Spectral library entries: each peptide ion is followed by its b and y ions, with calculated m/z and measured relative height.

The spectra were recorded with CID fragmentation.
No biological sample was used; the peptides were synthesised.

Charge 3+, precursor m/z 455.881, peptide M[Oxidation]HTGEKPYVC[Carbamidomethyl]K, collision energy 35
136.075   1 (imm Y) / 143.054   1 (b2^2) / 147.113   3 (y1) / 154.075   1 (y2^2) / 222.089   4 (b4^2) / 285.102   39 (b2) / 285.141   39 (y4^2) / 307.143   10 (y2)
333.668   100 (y5^2) / 350.658   4 (b6^2) / 386.149   12 (b3) / 397.715   16 (y6^2) / 399.184   30 (b7^2) / 406.212   28 (y3) / 462.236   1 (y7^2) / 480.716   3 (b8^2)
490.747   43 (y8^2) / 530.250   10 (b9^2) / 541.271   72 (y9^2) / 569.275   24 (y4) / 572.213   31 (b5) / 609.800   41 (y10^2) / 610.265   41 (b10^2) / 666.328   68 (y5)
700.308   21 (b6) / 794.423   2 (y6) / 797.361   1 (b7) / 960.424   1 (b8) / 980.487   1 (y8) / 1059.493   1 (b9) / 1081.535   1 (y9)

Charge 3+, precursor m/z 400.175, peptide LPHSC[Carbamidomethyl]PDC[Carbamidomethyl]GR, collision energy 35
175.119   1 (y1) / 196.589   3 (y3^2) / 211.144   3 (b2) / 232.140   16 (y2) / 298.136   27 (b5^2) / 302.629   100 (y5^2) / 346.663   6 (b6^2) / 348.203   13 (b3)
382.644   12 (y6^2) / 392.171   67 (y3) / 404.176   1 (b7^2) / 426.160   3 (y7^2) / 435.235   4 (b4) / 484.192   9 (b8^2) / 494.690   11 (y8^2) / 507.198   19 (y4)
512.702   1 (b9^2) / 595.266   42 (b5) / 604.251   48 (y5) / 692.318   1 (b6) / 764.281   1 (y6) / 807.345   2 (b7) / 851.313   2 (y7)

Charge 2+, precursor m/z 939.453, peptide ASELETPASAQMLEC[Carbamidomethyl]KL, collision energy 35
260.197   1 (y2) / 288.119   1 (b3) / 401.203   2 (b4) / 420.228   10 (y3) / 530.246   7 (b5) / 540.265   1 (y9^2) / 549.270   14 (y4) / 624.310   2 (y11^2)
631.293   15 (b6) / 662.354   14 (y5) / 674.834   5 (y12^2) / 728.346   1 (b7) / 739.355   3 (y13^2) / 793.395   15 (y6) / 795.897   11 (y14^2) / 799.383   7 (b8)
860.418   5 (y15^2) / 873.906   2 (b16^2) / 886.415   8 (b9) / 921.453   25 (y7) / 957.452   3 (b10) / 992.490   9 (y8) / 1079.522   15 (y9) / 1085.511   6 (b11)
1150.559   4 (y10) / 1216.551   9 (b12) / 1247.612   100 (y11) / 1329.635   16 (b13) / 1348.660   38 (y12) / 1458.678   11 (b14) / 1477.703   9 (y13) / 1590.787   1 (y14)
1618.709   3 (b15)